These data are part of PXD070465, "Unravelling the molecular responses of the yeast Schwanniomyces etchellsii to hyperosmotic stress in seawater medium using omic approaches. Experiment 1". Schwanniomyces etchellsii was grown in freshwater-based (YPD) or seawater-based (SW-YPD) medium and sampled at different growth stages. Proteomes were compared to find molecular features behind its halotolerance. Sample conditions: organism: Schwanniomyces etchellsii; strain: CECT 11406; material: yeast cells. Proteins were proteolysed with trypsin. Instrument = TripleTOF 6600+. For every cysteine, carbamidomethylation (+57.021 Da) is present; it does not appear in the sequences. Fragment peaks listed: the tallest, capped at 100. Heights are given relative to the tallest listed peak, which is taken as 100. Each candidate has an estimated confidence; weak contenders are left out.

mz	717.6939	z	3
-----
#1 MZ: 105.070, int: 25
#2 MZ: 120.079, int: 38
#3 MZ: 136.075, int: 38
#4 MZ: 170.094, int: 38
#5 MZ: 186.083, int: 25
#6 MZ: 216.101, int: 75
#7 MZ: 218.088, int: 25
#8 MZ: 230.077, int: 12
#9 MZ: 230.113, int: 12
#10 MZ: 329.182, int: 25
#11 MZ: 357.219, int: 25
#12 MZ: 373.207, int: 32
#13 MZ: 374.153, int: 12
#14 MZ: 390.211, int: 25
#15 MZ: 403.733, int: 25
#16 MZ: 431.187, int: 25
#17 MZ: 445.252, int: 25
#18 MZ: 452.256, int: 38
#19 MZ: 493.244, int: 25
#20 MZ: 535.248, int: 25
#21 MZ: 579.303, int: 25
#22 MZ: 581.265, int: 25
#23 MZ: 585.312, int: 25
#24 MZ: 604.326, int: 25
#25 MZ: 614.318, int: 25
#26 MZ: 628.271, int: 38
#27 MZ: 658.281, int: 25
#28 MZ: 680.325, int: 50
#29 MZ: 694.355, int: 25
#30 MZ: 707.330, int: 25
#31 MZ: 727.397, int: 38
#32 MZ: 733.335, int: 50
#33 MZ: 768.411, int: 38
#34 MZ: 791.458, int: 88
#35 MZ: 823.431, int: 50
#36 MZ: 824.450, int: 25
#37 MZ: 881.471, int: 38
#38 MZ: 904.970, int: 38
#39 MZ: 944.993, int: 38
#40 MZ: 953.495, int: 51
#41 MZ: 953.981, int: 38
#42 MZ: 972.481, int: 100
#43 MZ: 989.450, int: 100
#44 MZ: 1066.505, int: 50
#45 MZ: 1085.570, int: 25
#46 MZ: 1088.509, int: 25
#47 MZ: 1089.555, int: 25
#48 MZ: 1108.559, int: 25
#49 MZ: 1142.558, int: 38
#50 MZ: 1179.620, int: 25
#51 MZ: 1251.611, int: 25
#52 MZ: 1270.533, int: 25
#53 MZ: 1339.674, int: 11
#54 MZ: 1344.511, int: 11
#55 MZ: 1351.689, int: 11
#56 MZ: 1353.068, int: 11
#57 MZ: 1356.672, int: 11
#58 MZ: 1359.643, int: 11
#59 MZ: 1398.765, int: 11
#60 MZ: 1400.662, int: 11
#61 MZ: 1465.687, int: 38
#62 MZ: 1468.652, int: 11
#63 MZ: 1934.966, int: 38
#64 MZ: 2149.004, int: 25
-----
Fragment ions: y4 at 452.256 | y7 at 823.431 | y9 at 1066.505 | y16(2+) at 953.495 | b3 at 374.153 | b8 at 972.481 | b9 at 1085.570 | y16-NH3(2+) at 944.993 | imm. F at 120.079
What it could be: {"NMQDLKEILNEEELSFAK": 0.90}
Molecular formula: C93H151N23O33S
Error: +1.5 ppm
Bonds covered: 6 of 17
Measured neutral mass: 2150.060 Da
Order taken from the database: N1-M2, D4-I8, N10-E11, E12-L14, S15-K18